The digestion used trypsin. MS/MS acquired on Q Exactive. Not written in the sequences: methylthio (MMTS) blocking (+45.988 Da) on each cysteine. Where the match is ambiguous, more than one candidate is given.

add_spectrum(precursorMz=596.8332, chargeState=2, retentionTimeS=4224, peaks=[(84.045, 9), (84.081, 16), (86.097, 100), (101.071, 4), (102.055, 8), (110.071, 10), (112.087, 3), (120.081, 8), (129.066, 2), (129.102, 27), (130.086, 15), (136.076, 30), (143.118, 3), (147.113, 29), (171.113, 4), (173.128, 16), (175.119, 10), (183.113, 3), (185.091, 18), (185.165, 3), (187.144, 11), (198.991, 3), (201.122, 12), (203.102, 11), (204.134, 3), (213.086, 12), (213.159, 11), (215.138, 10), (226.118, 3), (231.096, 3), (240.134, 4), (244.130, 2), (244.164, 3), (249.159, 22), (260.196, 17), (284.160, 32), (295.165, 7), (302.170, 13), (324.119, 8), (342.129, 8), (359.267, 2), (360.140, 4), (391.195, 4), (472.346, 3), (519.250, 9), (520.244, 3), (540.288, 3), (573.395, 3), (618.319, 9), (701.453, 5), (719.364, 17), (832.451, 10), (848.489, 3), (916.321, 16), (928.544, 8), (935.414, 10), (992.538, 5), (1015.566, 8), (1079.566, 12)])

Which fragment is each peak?
147.113 [y1], 260.196 [y2], 359.267 [y3], 472.346 [y4], 573.395 [y5], 701.453 [y6], 848.489 [y7], 992.538 [y9], 1079.566 [y10], 540.288 [y10 2+], 201.122 [b2], 129.102 [y1-H2O], 130.086 [y1-NH3], 928.544 [y9-CH4SO], 183.113 [b2-H2O], 240.134 [b3-H2O], 173.128 [a2], 84.045 [imm(Q-NH3)], 84.081 [imm(K-NH3)], 86.097 [imm(L/I)], 101.071 [imm(Q)]

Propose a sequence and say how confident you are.
ISGSM(+15.99)QTLVLK (0.99)

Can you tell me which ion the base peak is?
It is imm(L/I) at m/z 86.097: the immonium ion of leucine or isoleucine.

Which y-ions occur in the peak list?
y1, y2, y3, y4, y5, y6, y7, y9 and y10.

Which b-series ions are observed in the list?
b2.

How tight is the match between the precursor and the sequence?
The computed m/z is 596.8339; the error is therefore -1.2 ppm.